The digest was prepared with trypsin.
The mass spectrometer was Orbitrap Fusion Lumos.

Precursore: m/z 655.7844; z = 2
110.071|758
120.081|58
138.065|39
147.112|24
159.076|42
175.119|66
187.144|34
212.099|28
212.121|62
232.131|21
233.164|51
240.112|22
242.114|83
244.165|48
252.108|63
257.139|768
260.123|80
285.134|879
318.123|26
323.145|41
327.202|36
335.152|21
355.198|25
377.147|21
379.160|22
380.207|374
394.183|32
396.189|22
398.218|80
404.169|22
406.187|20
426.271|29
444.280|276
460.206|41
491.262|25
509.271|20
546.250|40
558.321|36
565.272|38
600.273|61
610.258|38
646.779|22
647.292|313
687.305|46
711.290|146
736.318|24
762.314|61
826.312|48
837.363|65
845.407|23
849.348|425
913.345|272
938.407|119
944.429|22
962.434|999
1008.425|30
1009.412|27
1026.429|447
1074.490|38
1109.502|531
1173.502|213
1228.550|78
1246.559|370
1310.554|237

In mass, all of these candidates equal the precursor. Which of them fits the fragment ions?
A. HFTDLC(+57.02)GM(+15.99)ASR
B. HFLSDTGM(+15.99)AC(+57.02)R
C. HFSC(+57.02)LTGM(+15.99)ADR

The answer is B.

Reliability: 99%
Annotated peaks:
mz,ion
175.12,y1
335.15,y2
406.19,y3
711.29,y6
826.31,y7
913.35,y8
1026.43,y9
1173.50,y10
285.13,b2
398.22,b3
600.27,b5
318.12,y2-NH3
647.29,y6-CH4SO
762.31,y7-CH4SO
849.35,y8-CH4SO
962.43,y9-CH4SO
1008.43,y9-H2O
1009.41,y9-NH3
1109.50,y10-CH4SO
380.21,b3-H2O
257.14,a2
646.78,precursor-H2O++
1310.55,precursor
159.08,internal-TG
377.15,internal-TGM(+15.99)A
110.07,Imm-H
120.08,Imm-F